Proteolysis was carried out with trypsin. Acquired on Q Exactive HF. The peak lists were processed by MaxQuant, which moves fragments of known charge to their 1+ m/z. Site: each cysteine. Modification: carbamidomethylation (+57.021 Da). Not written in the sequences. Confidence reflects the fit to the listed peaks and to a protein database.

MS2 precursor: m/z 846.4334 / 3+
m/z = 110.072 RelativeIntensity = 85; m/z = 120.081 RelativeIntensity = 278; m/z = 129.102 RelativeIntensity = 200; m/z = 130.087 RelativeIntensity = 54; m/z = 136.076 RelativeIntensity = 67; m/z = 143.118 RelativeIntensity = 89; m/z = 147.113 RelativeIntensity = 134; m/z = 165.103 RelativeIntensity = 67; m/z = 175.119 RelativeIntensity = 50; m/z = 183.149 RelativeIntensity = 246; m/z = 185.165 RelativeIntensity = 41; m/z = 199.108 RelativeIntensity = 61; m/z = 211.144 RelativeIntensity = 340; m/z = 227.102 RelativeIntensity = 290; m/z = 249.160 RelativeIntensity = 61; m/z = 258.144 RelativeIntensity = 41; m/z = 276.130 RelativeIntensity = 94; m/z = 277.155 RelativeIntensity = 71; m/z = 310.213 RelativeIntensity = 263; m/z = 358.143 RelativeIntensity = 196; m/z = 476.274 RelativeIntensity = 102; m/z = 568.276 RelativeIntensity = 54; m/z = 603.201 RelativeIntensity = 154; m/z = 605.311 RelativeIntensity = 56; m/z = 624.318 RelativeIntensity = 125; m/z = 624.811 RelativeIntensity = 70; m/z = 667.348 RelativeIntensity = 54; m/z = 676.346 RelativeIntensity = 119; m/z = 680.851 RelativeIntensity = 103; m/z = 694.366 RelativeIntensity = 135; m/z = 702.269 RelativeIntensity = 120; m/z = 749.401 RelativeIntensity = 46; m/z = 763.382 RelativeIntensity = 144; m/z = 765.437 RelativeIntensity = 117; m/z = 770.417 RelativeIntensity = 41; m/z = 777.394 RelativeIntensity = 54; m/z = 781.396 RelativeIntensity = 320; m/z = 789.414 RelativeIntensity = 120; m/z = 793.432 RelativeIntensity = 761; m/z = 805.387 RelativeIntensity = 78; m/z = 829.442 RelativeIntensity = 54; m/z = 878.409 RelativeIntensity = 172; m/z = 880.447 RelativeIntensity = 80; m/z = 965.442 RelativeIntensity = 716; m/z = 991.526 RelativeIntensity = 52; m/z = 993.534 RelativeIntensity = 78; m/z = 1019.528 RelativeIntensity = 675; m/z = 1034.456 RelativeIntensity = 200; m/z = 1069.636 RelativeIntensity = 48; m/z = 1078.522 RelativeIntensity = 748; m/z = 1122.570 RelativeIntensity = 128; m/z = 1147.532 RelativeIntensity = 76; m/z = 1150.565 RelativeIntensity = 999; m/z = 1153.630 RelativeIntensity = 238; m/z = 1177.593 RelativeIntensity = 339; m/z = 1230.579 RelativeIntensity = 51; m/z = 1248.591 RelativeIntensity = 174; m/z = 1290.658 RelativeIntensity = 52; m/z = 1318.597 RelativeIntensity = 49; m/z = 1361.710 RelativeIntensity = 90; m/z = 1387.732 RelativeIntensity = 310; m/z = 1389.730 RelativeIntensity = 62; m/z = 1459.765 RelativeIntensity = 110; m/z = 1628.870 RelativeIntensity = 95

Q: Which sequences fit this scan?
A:
1. GHRIETVPEMPLVISDSAESIEK: 99%

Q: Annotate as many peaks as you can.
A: [(1150.565, "b(10)"), (793.432, "b(7)"), (1078.522, "y(10)"), (965.442, "y(9)"), (1019.528, "b(9)"), (211.144, "int(PL)"), (1177.593, "y(11)"), (1387.732, "y(13)"), (227.102, "int(PE)"), (310.213, "int(PLV)"), (183.149, "int(PL-CO)"), (129.102, "y(1)-H2O"), (358.143, "int(PEM)"), (878.409, "y(8)"), (763.382, "y(7)"), (694.366, "b(6)"), (147.113, "y(1)"), (1122.570, "b(21)-H2O++"), (624.318, "b(11)++"), (676.346, "y(6)"), (765.437, "a(7)"), (1459.765, "b(13)"), (680.851, "b(12)++"), (476.274, "y(4)"), (110.072, "immonium H"), (199.108, "int(PE-CO)"), (605.311, "y(5)"), (667.348, "int(PEMPLV)"), (130.087, "y(1)-NH3"), (568.276, "int(PEMPL)"), (1290.658, "y(12)"), (991.526, "a(9)"), (1230.579, "b(11)-NH3"), (258.144, "y(2)-H2O")]

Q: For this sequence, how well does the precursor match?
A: The theoretical value, m/z 846.4354, yields a relative error of -2.3 ppm.

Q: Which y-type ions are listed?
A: y1, y4, y5, y6, y7, y8, y9, y10, y11, y12 and y13.

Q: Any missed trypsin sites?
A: 1; cleavage was missed after R3.

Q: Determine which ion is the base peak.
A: m/z 1150.565: b(10), the first 10 residues (GHRIETVPEM), charge 1+.